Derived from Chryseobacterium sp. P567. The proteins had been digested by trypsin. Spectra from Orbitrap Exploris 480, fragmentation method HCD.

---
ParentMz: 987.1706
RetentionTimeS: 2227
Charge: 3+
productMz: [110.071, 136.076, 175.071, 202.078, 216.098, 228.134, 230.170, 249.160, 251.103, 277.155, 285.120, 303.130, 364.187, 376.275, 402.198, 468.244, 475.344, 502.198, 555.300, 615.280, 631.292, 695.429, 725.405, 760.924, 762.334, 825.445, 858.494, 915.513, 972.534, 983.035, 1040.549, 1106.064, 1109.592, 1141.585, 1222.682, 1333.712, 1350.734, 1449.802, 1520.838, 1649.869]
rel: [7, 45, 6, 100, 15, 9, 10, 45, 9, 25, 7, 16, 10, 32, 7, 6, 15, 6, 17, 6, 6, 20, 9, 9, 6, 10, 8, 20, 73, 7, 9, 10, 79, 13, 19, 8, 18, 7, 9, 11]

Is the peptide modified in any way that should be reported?
Reportable modification: yes; a TMT 6/10/11-plex tag on K25.

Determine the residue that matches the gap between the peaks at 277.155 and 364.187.
A difference of 87.032 is observed; it matches serine (S), residue mass 87.032.

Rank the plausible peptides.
{"LYSSQVAMDTTIEAVQIHGGYGYVK(tmt)": 0.99}

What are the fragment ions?
110.071  H immonium
136.076  Y immonium
175.071  internal SS
216.098  internal SQ
228.134  internal QV
230.170  tag ion
249.160  a2
251.103  internal YS
277.155  b2
285.120  internal SSQ-H2O
303.130  internal SSQ
364.187  b3
376.275  y1
402.198  internal SSQV
475.344  y2
555.300  y8++
695.429  y4
725.405  y11++
760.924  y12++
825.445  y13++
858.494  y5
915.513  y6
972.534  y7
983.035  y16++
1040.549  y17++
1106.064  y18++
1109.592  y8
1141.585  y19++
1222.682  y9
1333.712  y10-NH3
1350.734  y10
1449.802  y11
1520.838  y12
1649.869  y13